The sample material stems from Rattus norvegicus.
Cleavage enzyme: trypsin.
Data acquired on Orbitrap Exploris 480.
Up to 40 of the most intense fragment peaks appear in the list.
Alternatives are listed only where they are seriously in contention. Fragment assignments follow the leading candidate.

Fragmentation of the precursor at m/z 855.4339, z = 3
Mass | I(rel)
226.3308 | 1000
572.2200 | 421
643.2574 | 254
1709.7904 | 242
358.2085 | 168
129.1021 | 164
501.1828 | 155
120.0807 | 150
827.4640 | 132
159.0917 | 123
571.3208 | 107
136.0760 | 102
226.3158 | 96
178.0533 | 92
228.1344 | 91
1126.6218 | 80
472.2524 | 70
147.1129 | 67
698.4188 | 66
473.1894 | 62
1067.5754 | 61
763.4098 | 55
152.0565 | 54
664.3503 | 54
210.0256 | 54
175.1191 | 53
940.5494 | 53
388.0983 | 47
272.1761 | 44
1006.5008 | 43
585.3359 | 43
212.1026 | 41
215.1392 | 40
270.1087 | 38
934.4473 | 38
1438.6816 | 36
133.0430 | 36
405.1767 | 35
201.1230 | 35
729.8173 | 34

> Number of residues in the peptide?
A total of 22 residues.

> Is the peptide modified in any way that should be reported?
Yes, namely oxidation on M1.

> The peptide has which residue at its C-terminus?
Lysine, K.

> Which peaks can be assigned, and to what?
147.1129 y1 +K
358.2085 y3 +PN
472.2524 y4 +N
585.3359 y5 +L
698.4188 y6 +I
827.4640 y7 +E
940.5494 y8 +I
1126.6218 y9 +W
664.3503 b6
763.4098 b7 +V
1006.5008 b9 +QD
1438.6816 b13
129.1021 y1-H2O
270.1087 int(PDG)
120.0807 immonium F
136.0760 immonium Y
159.0917 immonium W

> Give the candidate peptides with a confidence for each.
M[+15.9949]KGLAFVQDPDGYWIEILNPNK (very strong, 99%)

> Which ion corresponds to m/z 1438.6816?
You are looking at b13 at m/z 1438.6816, which corresponds to the first 13 residues (MKGLAFVQDPDGY), charge 1+.

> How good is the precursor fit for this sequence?
Theoretical m/z 855.4333; mass error +0.7 ppm.